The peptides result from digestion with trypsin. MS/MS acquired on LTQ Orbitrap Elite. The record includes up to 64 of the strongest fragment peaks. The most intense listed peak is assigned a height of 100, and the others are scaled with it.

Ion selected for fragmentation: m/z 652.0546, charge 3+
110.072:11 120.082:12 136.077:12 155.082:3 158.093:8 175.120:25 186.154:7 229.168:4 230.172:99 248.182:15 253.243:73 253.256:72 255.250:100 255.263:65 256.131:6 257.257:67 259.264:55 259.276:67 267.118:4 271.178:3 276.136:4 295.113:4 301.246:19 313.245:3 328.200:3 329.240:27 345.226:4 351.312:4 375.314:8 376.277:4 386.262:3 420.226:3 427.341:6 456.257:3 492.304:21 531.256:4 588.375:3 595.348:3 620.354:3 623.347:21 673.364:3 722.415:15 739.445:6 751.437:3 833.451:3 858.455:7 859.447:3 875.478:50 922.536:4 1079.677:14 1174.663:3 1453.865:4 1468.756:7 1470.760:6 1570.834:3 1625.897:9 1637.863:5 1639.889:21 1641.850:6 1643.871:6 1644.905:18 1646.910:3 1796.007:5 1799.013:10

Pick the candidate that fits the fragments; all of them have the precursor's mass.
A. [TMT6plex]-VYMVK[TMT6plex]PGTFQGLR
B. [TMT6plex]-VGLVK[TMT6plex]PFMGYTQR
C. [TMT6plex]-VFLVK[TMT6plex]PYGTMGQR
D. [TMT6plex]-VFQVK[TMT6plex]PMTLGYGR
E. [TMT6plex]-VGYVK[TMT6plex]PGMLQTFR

A. Matched b and y ions stand at 9 for A, 4 for B, 3 for C, 3 for D and 4 for E.

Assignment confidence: firm, 99%
Matched peaks: 175.120 = y1 +R | 345.226 = y3 +GL | 620.354 = y5 +FQ | 875.478 = y8 +PGT | 329.240 = b1 +[TMT6plex]-V | 492.304 = b2 +Y | 623.347 = b3 +M | 722.415 = b4 +V | 1079.677 = b5 +K[TMT6plex] | 158.093 = y1-NH3 | 271.178 = y2-NH3 | 328.200 = y3-NH3 | 456.257 = y4-NH3 | 858.455 = y8-NH3 | 301.246 = a1 | 595.348 = a3 | 256.131 = int(PGT) | 531.256 = int(PGTFQ) | 588.375 = int(MVK[TMT6plex]) | 751.437 = int(YMVK[TMT6plex]) | 120.082 = imm(F) | 136.077 = imm(Y) | 230.172 = tag ion